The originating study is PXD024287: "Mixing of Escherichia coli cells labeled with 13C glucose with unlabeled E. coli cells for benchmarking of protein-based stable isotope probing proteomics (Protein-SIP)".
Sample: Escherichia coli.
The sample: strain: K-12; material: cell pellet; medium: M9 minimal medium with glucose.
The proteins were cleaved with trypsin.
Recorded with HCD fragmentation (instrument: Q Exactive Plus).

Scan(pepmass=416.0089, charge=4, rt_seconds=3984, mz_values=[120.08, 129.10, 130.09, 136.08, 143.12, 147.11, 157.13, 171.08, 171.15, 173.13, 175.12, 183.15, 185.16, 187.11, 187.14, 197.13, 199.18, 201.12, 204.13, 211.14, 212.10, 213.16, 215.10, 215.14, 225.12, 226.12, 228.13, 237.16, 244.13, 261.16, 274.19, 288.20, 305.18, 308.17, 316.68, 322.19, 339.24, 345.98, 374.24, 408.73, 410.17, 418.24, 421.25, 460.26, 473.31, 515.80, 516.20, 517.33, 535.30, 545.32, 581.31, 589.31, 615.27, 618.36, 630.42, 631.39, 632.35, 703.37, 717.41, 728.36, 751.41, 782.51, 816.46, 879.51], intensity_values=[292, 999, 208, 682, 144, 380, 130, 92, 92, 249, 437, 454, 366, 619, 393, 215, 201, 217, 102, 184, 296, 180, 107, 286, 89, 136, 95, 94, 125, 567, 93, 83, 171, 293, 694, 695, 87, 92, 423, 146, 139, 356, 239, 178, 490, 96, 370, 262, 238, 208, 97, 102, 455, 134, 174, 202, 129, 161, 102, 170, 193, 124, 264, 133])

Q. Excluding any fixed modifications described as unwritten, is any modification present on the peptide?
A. No, there is none to report.

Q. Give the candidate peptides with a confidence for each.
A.
#1 KAFAYGLKPIVVINK (very high)

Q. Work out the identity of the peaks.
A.
120.08 → imm. F
129.10 → y1-H2O
130.09 → y1-NH3
136.08 → imm. Y
147.11 → y1
237.16 → y4(2+)
244.13 → y2-NH3
261.16 → y2
339.24 → int. LKP
374.24 → y3
418.24 → b4
473.31 → y4
545.32 → b10(2+)
581.31 → b5
751.41 → b7
782.51 → y7
879.51 → b8

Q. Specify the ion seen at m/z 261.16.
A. Ion: y2. m/z: 261.16. Corresponds to the last 2 residues (NK), charge 1+.

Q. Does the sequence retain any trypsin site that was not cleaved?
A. 1 (after K1).

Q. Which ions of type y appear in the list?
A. y1, y2, y3, y4 and y7.

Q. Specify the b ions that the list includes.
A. b4, b5, b7, b8 and b10.